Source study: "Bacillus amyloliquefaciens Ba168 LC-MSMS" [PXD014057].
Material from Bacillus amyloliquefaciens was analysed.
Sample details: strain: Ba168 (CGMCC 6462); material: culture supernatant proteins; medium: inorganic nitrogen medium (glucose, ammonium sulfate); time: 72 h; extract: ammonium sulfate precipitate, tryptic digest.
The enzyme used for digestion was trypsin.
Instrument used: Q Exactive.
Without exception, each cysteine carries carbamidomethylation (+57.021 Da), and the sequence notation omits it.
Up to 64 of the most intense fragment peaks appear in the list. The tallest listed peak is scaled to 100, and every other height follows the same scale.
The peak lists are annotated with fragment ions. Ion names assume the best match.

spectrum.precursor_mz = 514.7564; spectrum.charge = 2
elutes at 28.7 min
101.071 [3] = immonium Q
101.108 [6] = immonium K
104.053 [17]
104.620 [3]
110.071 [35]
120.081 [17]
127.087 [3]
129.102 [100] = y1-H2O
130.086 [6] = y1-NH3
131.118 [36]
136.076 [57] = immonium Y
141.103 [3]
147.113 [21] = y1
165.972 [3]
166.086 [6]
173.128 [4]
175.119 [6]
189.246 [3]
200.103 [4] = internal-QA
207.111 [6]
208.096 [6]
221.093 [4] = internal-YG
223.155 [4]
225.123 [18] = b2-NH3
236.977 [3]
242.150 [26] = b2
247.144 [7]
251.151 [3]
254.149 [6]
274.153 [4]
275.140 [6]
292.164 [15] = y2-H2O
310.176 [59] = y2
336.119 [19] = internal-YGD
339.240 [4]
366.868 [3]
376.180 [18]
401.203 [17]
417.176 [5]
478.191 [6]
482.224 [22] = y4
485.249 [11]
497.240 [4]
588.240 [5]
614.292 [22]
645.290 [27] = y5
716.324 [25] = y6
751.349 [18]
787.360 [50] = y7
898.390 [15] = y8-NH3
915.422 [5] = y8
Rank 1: IQAAYGDYK, probability 99%
Mods: none; Theoretical neutral mass: 1027.4975 Da; Intensity explained: 62%; Bonds covered: 7 of 8; Observed mass: 1027.498 Da